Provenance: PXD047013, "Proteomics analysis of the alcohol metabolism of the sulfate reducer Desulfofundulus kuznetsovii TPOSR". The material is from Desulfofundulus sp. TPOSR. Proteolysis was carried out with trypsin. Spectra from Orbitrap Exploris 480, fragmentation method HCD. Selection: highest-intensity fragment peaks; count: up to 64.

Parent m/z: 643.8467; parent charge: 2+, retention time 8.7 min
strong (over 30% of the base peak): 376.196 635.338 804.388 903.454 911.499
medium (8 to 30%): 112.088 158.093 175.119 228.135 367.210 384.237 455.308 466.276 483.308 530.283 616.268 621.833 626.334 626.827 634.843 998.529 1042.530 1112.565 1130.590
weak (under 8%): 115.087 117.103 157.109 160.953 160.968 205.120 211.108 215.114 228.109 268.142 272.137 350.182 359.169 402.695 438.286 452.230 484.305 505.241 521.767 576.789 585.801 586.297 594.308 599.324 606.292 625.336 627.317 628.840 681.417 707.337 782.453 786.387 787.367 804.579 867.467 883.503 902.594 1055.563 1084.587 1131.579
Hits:
1. VQRVPTTESGGR | 99%
PTMs: none; Calculated mass: 1285.6739 Da; Explained intensity: 76%; Cleavages seen: 11 of 11; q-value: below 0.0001; Protein: Peptide chain release factor 1 (prfA, A0A1M6HLM1); Location: 183-194
Peak annotations:
  175.119 y1
  376.196 y4
  505.241 y5
  606.292 y6
  707.337 y7
  804.388 y8
  402.695 y8 2+
  903.454 y9
  452.230 y9 2+
  530.283 y10 2+
  594.308 y11 2+
  228.135 b2
  384.237 b3
  483.308 b4
  681.417 b6
  782.453 b7
  911.499 b8
  998.529 b9
  1055.563 b10
  1112.565 b11
  157.109 y1-H2O
  158.093 y1-NH3
  215.114 y2-NH3
  272.137 y3-NH3
  359.169 y4-NH3
  786.387 y8-H2O
  787.367 y8-NH3
  1042.530 y10-NH3
  521.767 y10-NH3 2+
  585.801 y11-NH3 2+
  211.108 b2-NH3
  367.210 b3-NH3
  466.276 b4-NH3
  455.308 a4
  883.503 a8
  634.843 precursor-H2O 2+
  635.338 precursor-NH3 2+
  112.088 Imm-R-NH3